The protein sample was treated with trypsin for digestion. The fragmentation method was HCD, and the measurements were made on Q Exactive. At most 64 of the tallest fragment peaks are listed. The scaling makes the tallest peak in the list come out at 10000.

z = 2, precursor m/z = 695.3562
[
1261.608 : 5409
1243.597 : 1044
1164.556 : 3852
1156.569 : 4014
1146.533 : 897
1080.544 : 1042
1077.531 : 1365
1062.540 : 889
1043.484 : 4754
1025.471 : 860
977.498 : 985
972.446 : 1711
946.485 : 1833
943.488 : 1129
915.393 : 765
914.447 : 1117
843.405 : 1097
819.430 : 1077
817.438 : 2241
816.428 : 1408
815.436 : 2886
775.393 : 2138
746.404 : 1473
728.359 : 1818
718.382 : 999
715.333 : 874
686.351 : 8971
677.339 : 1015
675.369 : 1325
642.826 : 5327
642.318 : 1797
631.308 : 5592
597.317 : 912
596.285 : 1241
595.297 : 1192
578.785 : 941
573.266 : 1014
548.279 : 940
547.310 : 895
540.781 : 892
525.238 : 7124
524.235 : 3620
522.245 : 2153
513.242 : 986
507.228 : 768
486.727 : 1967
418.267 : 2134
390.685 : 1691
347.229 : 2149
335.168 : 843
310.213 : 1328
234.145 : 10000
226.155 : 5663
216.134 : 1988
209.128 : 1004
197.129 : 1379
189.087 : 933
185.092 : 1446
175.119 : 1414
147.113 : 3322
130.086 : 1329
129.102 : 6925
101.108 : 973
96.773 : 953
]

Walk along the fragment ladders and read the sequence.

With a charge of 2+, the precursor at m/z 695.3562 amounts to 1388.698 Da as a neutral molecule.

Stepping through the y ions from the C-terminus, beginning from water plus a proton (19.018):
y1 147.113: +128.095 = K
y2 234.145: +87.032 = S
y3 347.229: +113.084 = L/I
y4 418.267: +71.038 = A
y5 547.310: +129.043 = E
y6 675.369: +128.059 = Q
y7 746.404: +71.035 = A
y8 817.438: +71.034 = A
y(n) 1164.556: +347.118 = a gap, not read here
y(n) 1261.608: +97.052 = P
Gap from the last y ion to MH+: 128.10 = K

b series, read from the N-terminus, beginning at a proton (1.007):
b2 226.155: +225.148 = possibly K + P
b(n) 573.266: +347.111 = a gap, not read here
b(n) 843.405: +270.139 = possibly N + R
b(n) 972.446: +129.041 = E
b(n) 1043.484: +71.038 = A
b(n) 1156.569: +113.085 = L/I
b(n) 1243.597: +87.028 = S
From the final b ion to the full peptide (MH+, water subtracted): 128.10 = K

Combined: KP{347.111}AAQEALSK. These steps give only the mass of each gap. L stands for leucine or isoleucine, which have the same mass.

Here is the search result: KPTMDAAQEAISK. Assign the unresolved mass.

Gap 347.111 -> TMD (347.115)
The whole peptide comes to 1388.697 Da, against 1388.698 measured.

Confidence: 99%
Assignments:
101.108 a1
129.102 y1-H2O
130.086 y1-NH3
147.113 y1
209.128 b2-NH3
216.134 y2-H2O
226.155 b2
234.145 y2
347.229 y3
418.267 y4
486.727 b9(2+)
513.242 b10-H2O(2+)
522.245 b10(2+)
547.310 y5
573.266 b5
578.785 b11(2+)
631.308 y12(2+)
675.369 y6
686.351 precursor-H2O(2+)
746.404 y7
817.438 y8
843.405 b8
972.446 b9
1025.471 b10-H2O
1043.484 b10
1156.569 b11
1164.556 y11
1243.597 b12
1261.608 y12